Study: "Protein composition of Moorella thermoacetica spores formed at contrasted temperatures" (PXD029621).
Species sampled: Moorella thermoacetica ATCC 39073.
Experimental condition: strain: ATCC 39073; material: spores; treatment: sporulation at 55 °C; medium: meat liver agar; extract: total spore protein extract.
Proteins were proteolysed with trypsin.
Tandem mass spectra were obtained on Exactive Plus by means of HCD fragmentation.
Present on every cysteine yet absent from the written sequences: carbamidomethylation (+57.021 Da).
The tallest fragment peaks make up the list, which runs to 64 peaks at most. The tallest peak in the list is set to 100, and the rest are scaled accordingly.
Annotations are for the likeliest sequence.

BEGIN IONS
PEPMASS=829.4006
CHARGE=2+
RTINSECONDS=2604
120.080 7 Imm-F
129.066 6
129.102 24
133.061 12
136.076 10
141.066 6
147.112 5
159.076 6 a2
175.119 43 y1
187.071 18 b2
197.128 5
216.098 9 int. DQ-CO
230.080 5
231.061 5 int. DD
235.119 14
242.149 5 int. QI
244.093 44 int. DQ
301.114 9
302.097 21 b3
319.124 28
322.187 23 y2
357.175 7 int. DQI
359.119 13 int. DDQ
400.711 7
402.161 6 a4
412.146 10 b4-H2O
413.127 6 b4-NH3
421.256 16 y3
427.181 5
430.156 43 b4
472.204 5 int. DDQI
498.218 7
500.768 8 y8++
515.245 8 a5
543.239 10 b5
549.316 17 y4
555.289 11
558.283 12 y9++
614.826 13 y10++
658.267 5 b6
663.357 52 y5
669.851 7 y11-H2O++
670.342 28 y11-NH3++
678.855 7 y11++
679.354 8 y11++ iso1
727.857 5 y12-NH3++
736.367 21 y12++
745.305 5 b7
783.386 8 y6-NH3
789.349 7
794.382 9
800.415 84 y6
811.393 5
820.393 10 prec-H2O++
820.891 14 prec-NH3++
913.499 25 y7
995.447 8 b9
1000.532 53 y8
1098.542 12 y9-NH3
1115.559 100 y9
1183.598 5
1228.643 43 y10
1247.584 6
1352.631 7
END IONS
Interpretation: ADDQIDSLHNQVFR
Certainty: 99%
Modifications: none; Molecular formula: C70H108N22O25; Precursor mass error: +0.6 ppm; Bonds covered: 12 of 13; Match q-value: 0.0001; From protein: Phosphate-specific transport system accessory protein PhoU (Moth_0115, Q2RM85); Organism: Moorella thermoacetica; Order not fixed by the main ion series: A1-D2